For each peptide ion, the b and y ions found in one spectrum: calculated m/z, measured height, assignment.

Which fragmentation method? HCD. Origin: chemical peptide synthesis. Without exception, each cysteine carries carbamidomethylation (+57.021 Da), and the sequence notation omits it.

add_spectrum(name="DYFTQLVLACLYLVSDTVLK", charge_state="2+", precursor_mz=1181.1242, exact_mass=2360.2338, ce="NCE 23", m_z=[147.113, 260.197, 279.098, 359.265, 426.166, 460.313, 527.214, 575.340, 655.272, 662.372, 761.440, 768.356, 867.425, 874.524, 918.021, 968.545, 980.509, 1037.588, 1051.546, 1150.672, 1211.577, 1310.702, 1324.661, 1381.740, 1487.724, 1494.824, 1593.892, 1600.808, 1706.976], RelativeIntensity=[10, 20, 9, 8, 15, 8, 14, 22, 20, 89, 37, 76, 100, 41, 1, 3, 50, 39, 54, 22, 11, 54, 7, 51, 4, 43, 14, 2, 4], annotation=["y1", "y2", "b2", "y3", "b3", "y4", "b4", "y5", "b5", "y6", "y7", "b6", "b7", "y8", "y16++", "y17++", "b8", "y9", "b9", "y10", "b10", "y11", "b11", "y12", "b12", "y13", "y14", "b13", "y15"])

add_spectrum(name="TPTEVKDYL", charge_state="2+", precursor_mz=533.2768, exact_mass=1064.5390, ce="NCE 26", m_z=[132.102, 199.108, 295.165, 300.155, 386.198, 429.198, 434.227, 467.729, 482.753, 528.266, 538.287, 637.356, 656.361, 766.398, 771.388, 867.446, 934.452, 964.499], RelativeIntensity=[10, 24, 7, 3, 1, 7, 10, 19, 100, 6, 11, 21, 3, 15, 8, 35, 10, 5], annotation=["y1", "b2", "y2", "b3", "b7++", "b4", "y7++", "b8++", "y8++", "b5", "y4", "y5", "b6", "y6", "b7", "y7", "b8", "y8"])

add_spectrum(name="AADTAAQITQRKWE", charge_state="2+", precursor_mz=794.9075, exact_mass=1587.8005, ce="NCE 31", m_z=[143.081, 148.060, 258.108, 334.140, 359.156, 430.193, 462.235, 501.230, 544.796, 580.315, 615.833, 618.336, 629.289, 666.357, 721.381, 723.870, 742.373, 746.394, 759.389, 847.442, 960.526, 1088.585, 1127.580, 1159.622, 1230.659, 1255.675, 1331.707], RelativeIntensity=[22, 37, 58, 34, 60, 58, 18, 32, 10, 33, 26, 27, 33, 73, 63, 36, 11, 25, 12, 100, 89, 89, 13, 98, 44, 30, 16], annotation=["b2", "y1", "b3", "y2", "b4", "b5", "y3", "b6", "y8++", "y9++", "y10++", "y4", "b7", "y11++", "b13++", "y12++", "b8", "y5", "y13++", "y6", "y7", "y8", "b11", "y9", "y10", "b12", "y11"])

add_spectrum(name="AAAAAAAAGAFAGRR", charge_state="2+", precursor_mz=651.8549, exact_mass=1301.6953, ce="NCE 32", m_z=[143.081, 175.119, 214.119, 285.156, 356.193, 367.706, 427.230, 474.262, 498.267, 509.781, 545.299, 569.304, 580.818, 616.336, 626.326, 677.384, 697.363, 734.406, 805.443, 844.431, 876.480, 947.517, 1018.554, 1089.591, 1128.591], RelativeIntensity=[30, 58, 78, 100, 88, 10, 74, 17, 49, 27, 42, 16, 51, 19, 9, 9, 6, 44, 42, 8, 50, 50, 29, 7, 37], annotation=["b2", "y1", "b3", "b4", "b5", "y7++", "b6", "y10++", "b7", "y11++", "y12++", "b8", "y13++", "y14++", "b9", "y6", "b10", "y7", "y8", "b11", "y9", "y10", "y11", "y12", "b14"])

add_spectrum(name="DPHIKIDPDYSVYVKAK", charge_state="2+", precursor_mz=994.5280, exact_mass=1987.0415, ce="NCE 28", m_z=[218.150, 346.245, 350.146, 445.313, 463.230, 608.377, 690.843, 704.409, 763.417, 772.375, 819.436, 819.959, 821.909, 888.488, 921.475, 937.015, 957.540, 1169.620, 1284.647, 1397.731, 1525.826], RelativeIntensity=[2, 7, 8, 2, 7, 3, 2, 10, 2, 3, 7, 2, 2, 33, 5, 100, 3, 16, 7, 3, 3], annotation=["y2", "y3", "b3", "y4", "b4", "y5", "b12++", "b6", "y13++", "b13++", "b7", "y14++", "b14++", "y15++", "b16++", "y16++", "y8", "y10", "y11", "y12", "y13"])

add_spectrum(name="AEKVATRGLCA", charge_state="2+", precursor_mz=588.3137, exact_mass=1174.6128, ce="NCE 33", m_z=[201.087, 250.086, 329.182, 428.250, 463.775, 488.274, 499.287, 543.790, 552.795, 576.292, 677.340, 748.377, 756.436, 813.458, 847.445, 926.542, 975.540], RelativeIntensity=[13, 18, 9, 27, 1, 43, 5, 9, 10, 4, 23, 100, 3, 1, 81, 6, 18], annotation=["b2", "y2", "b3", "b4", "b9++", "y9++", "b5", "b10++", "y10++", "y5", "y6", "y7", "b7", "b8", "y8", "b9", "y9"])

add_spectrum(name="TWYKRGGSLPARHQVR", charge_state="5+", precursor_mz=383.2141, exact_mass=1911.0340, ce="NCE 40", m_z=[175.119, 270.156, 274.187, 288.134, 288.503, 326.198, 348.207, 383.725, 402.246, 432.252, 445.257, 487.955, 488.794, 504.272, 532.310, 539.305, 542.310, 560.820, 589.331, 604.336], RelativeIntensity=[61, 13, 13, 13, 7, 2, 8, 46, 24, 100, 7, 14, 3, 3, 2, 33, 8, 2, 11, 5], annotation=["y1", "y4++", "y2", "b2", "y7+++", "y8+++", "y5++", "y6++", "y3", "y7++", "y12+++", "y13+++", "y8++", "b13+++", "y9++", "y4", "y14+++", "y10++", "y11++", "y15+++"])

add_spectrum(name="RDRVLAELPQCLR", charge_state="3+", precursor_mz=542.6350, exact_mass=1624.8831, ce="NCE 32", m_z=[175.119, 214.622, 272.135, 288.203, 320.698, 337.176, 356.217, 420.738, 448.234, 477.280, 576.292, 589.836, 669.851, 673.345, 677.885, 726.393, 735.398, 786.429, 915.472, 986.509], RelativeIntensity=[29, 15, 9, 4, 4, 44, 4, 49, 2, 38, 11, 31, 22, 100, 15, 9, 13, 20, 9, 13], annotation=["y1", "b3++", "b2", "y2", "b5++", "y5++", "b6++", "b7++", "y3", "b8++", "y4", "b10++", "b11++", "y5", "y11++", "b12++", "y12++", "y6", "y7", "y8"])

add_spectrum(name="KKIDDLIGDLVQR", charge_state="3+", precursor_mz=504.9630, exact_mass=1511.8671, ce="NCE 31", m_z=[129.102, 175.119, 257.197, 258.169, 300.671, 303.178, 357.213, 370.281, 400.735, 402.246, 413.755, 485.308, 499.779, 515.330, 600.335, 630.357, 687.378, 713.419, 800.462, 826.503, 883.525, 998.552], RelativeIntensity=[28, 5, 2, 2, 4, 11, 9, 3, 3, 22, 4, 4, 3, 19, 9, 16, 100, 53, 10, 5, 3, 6], annotation=["b2++", "y1", "b2", "y4++", "b5++", "y2", "b6++", "b3", "y7++", "y3", "b7++", "b4", "b9++", "y4", "b5", "y5", "y6", "b6", "y7", "b7", "b8", "b9"])

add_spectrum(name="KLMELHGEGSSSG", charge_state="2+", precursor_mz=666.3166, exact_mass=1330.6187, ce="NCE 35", m_z=[163.071, 242.186, 250.103, 337.135, 373.227, 376.710, 394.157, 405.221, 469.742, 498.253, 502.269, 523.199, 541.769, 580.221, 585.285, 602.269, 615.353, 628.801, 717.280, 752.412, 809.434, 830.364, 938.476, 959.406, 995.498, 1082.530, 1090.447, 1169.562, 1203.531], RelativeIntensity=[100, 32, 29, 3, 19, 16, 10, 19, 29, 39, 16, 6, 32, 23, 13, 3, 23, 6, 58, 45, 10, 16, 13, 10, 13, 13, 39, 6, 10], annotation=["y2", "b2", "y3", "y4", "b3", "b6++", "y5", "b7++", "b8++", "b9++", "b4", "y6", "b10++", "y7", "b11++", "y12++", "b5", "b12++", "y8", "b6", "b7", "y9", "b8", "y10", "b9", "b10", "y11", "b11", "y12"])

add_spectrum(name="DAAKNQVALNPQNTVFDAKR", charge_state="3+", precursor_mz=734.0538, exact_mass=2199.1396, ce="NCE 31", m_z=[175.119, 187.071, 258.108, 303.214, 314.656, 318.677, 364.190, 368.211, 374.251, 386.203, 399.709, 418.735, 456.251, 475.756, 489.278, 500.246, 513.272, 539.786, 561.799, 588.312, 628.305, 636.346, 645.333, 701.875, 727.373, 733.373, 735.415, 737.394, 786.928, 798.410, 836.462, 907.979, 911.495, 950.505, 972.026, 1007.545, 1025.537, 1078.564, 1175.617, 1289.660, 1402.744], RelativeIntensity=[18, 14, 5, 3, 7, 2, 18, 2, 28, 5, 18, 2, 4, 4, 11, 7, 4, 5, 5, 100, 27, 42, 11, 1, 20, 2, 24, 5, 2, 29, 22, 2, 15, 48, 1, 2, 18, 8, 37, 7, 2], annotation=["y1", "b2", "b3", "y2", "b6++", "y5++", "b7++", "y6++", "y3", "b4", "b8++", "y7++", "b9++", "y8++", "y4", "b5", "b10++", "y9++", "b11++", "y10++", "b6", "y5", "y11++", "y12++", "b7", "b14++", "y6", "y13++", "y14++", "b8", "y7", "y16++", "b9", "y8", "y17++", "y18++", "b10", "y9", "y10", "y11", "y12"])